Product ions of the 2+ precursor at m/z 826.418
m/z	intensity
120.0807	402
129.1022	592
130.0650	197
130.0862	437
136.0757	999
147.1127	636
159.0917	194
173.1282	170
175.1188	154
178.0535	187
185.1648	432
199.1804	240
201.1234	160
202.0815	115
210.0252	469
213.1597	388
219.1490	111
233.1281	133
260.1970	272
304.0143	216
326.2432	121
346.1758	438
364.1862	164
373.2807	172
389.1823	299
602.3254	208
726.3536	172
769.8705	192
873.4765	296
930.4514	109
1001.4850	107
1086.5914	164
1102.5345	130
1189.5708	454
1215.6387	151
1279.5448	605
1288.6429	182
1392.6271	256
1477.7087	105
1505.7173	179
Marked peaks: y1 +K at 147.1127, y2 +L at 260.1970, y3 +L at 373.2807, y8 at 930.4514, y9 +A at 1001.4850, y10 +T at 1102.5345, y11 +S at 1189.5708, y12 +V at 1288.6429, y13²⁺ +Y at 726.3536, y14²⁺ +S at 769.8705, b2 +LS at 201.1234, b3 +Y at 364.1862, b12 at 1279.5448, b13 +L at 1392.6271, b14 +L at 1505.7173, y1-H2O at 129.1022, y1-NH3 at 130.0862, b3-H2O at 346.1758, a2 at 173.1282, a14 at 1477.7087, imm(F) at 120.0807, imm(Y) at 136.0757
Hits:
1) LSYVSTASGFEDLLK plus a sodium ion in place of a proton (+21.982 Da), site not determined - 90%
Protein match: NACHT, LRR and PYD domains-containing protein 11 (NLRP11, P59045)
Protein's organism: Homo sapiens

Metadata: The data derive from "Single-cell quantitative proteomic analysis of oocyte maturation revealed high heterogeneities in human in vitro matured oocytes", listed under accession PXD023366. Species of origin: Homo sapiens. Conditions of this sample: material: oocyte (single cell); time: metaphase II; treatment: in vitro maturation. Proteolysis was carried out with trypsin. Spectra were acquired by HCD fragmentation; the instrument was Q Exactive HF.